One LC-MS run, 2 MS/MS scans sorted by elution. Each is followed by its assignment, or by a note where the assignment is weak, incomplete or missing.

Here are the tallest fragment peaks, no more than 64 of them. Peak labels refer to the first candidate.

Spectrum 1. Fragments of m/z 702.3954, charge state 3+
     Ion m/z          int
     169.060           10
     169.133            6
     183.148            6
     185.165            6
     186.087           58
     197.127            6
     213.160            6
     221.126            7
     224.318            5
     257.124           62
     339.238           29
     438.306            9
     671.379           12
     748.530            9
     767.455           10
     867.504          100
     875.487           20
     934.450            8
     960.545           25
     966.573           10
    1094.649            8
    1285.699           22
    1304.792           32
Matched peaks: none made
Suggested sequence: no peptide assigned

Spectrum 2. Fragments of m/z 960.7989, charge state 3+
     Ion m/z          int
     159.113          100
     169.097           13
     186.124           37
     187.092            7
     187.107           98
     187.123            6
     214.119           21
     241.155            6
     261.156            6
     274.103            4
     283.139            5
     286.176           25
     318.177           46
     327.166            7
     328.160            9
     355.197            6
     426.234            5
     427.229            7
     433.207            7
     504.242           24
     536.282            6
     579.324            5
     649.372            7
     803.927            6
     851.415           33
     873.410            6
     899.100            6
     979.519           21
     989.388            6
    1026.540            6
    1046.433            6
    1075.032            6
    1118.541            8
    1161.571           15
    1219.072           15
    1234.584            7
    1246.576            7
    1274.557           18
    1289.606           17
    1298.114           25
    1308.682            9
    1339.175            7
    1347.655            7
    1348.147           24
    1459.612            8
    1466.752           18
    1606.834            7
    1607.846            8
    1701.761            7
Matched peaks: none made
Suggested sequence: no reliable match

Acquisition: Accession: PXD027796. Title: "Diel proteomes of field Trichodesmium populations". The sample: organism: Trichodesmium; material: colonies of mixed morphology; setting: open ocean surface, subtropical Atlantic; extract: SDS protein extract, tryptic digest. Cleaved with trypsin. What were the spectra measured on? Q Exactive HF.